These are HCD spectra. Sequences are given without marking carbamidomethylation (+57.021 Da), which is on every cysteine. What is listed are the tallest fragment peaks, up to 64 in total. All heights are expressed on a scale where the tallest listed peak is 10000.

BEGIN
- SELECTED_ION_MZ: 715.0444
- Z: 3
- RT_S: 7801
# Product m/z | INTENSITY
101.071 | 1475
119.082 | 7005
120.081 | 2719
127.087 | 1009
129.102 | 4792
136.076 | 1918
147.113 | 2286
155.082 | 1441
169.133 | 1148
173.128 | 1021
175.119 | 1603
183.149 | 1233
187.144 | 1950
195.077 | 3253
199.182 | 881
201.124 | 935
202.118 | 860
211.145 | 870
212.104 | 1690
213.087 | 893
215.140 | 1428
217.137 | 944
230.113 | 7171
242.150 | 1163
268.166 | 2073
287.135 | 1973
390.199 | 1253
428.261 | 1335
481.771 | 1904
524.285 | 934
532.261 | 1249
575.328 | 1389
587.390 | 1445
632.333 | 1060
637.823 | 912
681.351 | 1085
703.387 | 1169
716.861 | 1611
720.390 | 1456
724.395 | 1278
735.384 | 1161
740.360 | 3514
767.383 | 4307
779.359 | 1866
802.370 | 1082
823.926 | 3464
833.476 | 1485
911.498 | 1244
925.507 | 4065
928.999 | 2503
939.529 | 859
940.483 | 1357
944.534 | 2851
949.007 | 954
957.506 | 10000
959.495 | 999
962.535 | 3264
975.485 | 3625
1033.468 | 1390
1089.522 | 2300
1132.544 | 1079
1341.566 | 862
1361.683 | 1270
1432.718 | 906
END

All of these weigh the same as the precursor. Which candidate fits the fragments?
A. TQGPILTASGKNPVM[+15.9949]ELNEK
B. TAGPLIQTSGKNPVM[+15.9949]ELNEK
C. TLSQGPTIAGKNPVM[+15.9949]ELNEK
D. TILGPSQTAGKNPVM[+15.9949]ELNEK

Pick A, TQGPILTASGKNPVM[+15.9949]ELNEK.

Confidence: very strong, 99%
Assigned peaks: 147.113 is y1, 390.199 is y3, 632.333 is y5, 779.359 is y6, 975.485 is y8, 1089.522 is y9, 637.823 is y11(2+), 1361.683 is y12, 681.351 is y12(2+), 1432.718 is y13, 716.861 is y13(2+), 767.383 is y14(2+), 823.926 is y15(2+), 928.999 is y17(2+), 957.506 is y18(2+), 230.113 is b2, 287.135 is b3, 129.102 is y1-H2O, 735.384 is y14-CH4SO(2+), 925.507 is y18-CH4SO(2+), 949.007 is y18-NH3(2+), 212.104 is b2-H2O, 213.087 is b2-NH3, 202.118 is a2, 127.087 is GP-CO internal, 155.082 is GP internal, 183.149 is PI-CO internal, 187.144 is LT-CO internal, 211.145 is PI internal, 215.140 is LT internal, 268.166 is GPI internal, 101.071 is Imm-Q